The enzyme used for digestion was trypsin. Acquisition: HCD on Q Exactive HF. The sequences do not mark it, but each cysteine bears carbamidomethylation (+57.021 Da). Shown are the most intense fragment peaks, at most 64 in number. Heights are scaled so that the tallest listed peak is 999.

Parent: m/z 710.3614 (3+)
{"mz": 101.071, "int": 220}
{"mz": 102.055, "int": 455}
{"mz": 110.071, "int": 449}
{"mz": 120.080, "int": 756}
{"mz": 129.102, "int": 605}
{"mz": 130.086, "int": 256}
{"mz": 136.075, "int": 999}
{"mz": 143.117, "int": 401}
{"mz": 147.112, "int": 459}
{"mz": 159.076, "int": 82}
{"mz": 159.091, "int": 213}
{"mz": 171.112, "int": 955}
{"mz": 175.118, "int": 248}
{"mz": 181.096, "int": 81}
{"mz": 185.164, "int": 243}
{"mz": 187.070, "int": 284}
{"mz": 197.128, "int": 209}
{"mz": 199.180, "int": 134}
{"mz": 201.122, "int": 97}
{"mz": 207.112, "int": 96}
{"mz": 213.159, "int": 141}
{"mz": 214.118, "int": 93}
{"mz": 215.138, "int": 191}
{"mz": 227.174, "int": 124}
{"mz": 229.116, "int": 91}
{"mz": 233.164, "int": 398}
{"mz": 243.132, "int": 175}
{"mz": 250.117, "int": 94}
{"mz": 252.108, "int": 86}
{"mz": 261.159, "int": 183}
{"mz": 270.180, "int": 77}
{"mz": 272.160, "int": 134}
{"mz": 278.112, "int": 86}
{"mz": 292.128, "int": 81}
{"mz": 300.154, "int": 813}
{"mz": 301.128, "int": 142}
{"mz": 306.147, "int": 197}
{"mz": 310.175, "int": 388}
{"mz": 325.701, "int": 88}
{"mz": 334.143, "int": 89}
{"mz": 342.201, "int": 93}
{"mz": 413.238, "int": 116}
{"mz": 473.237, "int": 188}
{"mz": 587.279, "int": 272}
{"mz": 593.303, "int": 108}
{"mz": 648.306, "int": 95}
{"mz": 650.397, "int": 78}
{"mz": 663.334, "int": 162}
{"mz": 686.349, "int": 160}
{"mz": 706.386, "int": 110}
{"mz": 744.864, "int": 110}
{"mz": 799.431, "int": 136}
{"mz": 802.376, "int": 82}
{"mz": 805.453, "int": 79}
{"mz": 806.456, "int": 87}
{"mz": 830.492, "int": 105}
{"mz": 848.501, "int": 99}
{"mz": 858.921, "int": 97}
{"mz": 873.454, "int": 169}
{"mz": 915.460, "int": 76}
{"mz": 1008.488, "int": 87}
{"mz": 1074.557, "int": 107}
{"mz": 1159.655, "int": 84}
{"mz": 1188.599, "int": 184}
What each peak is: immonium Q 101.071, immonium E 102.055, immonium H 110.071, immonium F 120.080, y1-H2O 129.102, y1-NH3 130.086, immonium Y 136.075, a2 143.117, y1 147.112, internal-GE-CO 159.076, b2 171.112, internal-LV-CO 185.164, internal-GE 187.070, internal-LL-CO 199.180, internal-LD-CO 201.122, internal-LV 213.159, internal-VN 214.118, internal-EL-CO 215.138, internal-LL 227.174, internal-LD 229.116, internal-EL 243.132, internal-NY-CO 250.117, internal-HN 252.108, a3 272.160, internal-NY 278.112, b3 300.154, internal-YH 301.128, y2 310.175, internal-LLD 342.201, b4 413.238, y3 473.237, y4 587.279, y10(2+) 663.334, y5 686.349, y11(2+) 744.864, y6 799.431, y12(2+) 802.376, y13(2+) 858.921, y14(2+) 915.460, y16(2+) 1008.488, y8 1074.557, y9 1188.599
Assignment: LGELLDYHNFQLVNYYK
Estimated probability: 0.99
Mods: none
Calculated monoisotopic mass: 2128.0629 Da
Mass error: -0.3 ppm
Matched intensity: 78%
Precursor neutral mass: 2128.062 Da
Stretches of unproven order: F10-Q11